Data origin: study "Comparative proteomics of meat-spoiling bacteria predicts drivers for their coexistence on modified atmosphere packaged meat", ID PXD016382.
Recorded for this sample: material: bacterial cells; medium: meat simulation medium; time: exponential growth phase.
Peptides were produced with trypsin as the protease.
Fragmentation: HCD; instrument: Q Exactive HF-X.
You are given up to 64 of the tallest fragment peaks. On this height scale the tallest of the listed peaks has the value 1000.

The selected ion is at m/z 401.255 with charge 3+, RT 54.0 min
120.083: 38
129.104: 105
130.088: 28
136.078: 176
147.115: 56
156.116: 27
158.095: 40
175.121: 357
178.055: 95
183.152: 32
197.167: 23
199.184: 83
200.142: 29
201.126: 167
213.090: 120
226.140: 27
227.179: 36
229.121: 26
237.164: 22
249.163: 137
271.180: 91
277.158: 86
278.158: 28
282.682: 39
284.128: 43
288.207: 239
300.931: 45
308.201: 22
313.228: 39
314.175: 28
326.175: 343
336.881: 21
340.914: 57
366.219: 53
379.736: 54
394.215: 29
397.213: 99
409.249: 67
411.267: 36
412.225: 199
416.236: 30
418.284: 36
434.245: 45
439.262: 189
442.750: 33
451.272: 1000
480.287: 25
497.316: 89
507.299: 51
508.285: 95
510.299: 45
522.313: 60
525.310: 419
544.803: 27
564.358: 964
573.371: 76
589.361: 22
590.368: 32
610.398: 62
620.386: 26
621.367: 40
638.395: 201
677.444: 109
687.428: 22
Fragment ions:
136.078 immonium Y
158.095 y1-NH3
175.121 y1
199.184 int(LL-CO)
200.142 b2
201.126 int(DL-CO)
213.090 int(PD)
226.140 y3++
227.179 int(LL)
229.121 int(DL)
249.163 int(IY-CO)
271.180 y2-NH3
277.158 int(IY)
282.682 y4++
284.128 int(APD)
288.207 y2
326.175 int(PDL)
394.215 b4-H2O
397.213 int(APDL)
412.225 b4
434.245 y3-NH3
439.262 int(PDLL)
451.272 y3
497.316 a5
507.299 b5-H2O
508.285 b5-NH3
525.310 b5
564.358 y4
610.398 a6
620.386 b6-H2O
621.367 b6-NH3
638.395 b6
677.444 y5
Leading candidate: KAPDLLIYLR (confidence 0.99)
Mods: none
Monoisotopic mass: 1200.7230 Da
Matched intensity: 82%
Cleavages seen: 7 of 9
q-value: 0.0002
Measured neutral mass: 1200.743 Da